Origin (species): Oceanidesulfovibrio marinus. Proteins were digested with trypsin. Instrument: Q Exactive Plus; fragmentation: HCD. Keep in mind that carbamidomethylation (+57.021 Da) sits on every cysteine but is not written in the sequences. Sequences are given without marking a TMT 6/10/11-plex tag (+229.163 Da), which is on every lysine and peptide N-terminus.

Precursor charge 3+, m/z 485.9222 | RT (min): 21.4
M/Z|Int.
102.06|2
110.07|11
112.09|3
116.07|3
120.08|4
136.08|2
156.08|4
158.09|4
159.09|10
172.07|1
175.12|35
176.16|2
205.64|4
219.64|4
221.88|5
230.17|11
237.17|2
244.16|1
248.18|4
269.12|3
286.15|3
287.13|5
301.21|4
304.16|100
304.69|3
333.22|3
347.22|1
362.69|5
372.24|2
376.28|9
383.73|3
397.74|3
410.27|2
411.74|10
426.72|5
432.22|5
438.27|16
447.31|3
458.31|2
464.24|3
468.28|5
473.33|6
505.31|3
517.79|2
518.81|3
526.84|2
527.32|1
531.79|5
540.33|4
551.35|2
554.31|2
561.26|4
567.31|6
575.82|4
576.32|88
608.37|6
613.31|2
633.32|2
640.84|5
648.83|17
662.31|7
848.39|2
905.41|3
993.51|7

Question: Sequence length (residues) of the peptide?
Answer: 11 residues.

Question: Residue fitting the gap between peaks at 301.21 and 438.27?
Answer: They sit 137.06 apart, and that matches histidine (H) (residue mass 137.06).

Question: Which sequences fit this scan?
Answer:
  AHIGWTEAADR (confident, 99%)

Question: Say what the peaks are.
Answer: y1+ at 175.12, y4+ at 432.22, y5+ at 561.26, y6+ at 662.31, y7+ at 848.39, y8+ at 905.41, b1+ at 301.21, b2+ at 438.27, b2++ at 219.64, b3+ at 551.35, b4+ at 608.37, b4++ at 304.69, y1-NH3+ at 158.09, a2+ at 410.27, immonium E at 102.06, immonium H at 110.07, immonium R-NH3 at 112.09, immonium W at 159.09, whole tag at 230.17

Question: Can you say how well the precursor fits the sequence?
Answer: Referenced to the computed m/z of 485.9229, the error is -1.5 ppm.

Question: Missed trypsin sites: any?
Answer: No.

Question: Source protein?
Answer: isocitrate dehydrogenase (NADP(+)) (E8L03_10170, A0ABX6NFC1), residues 331 to 341; number of other genes with the same peptide: 1.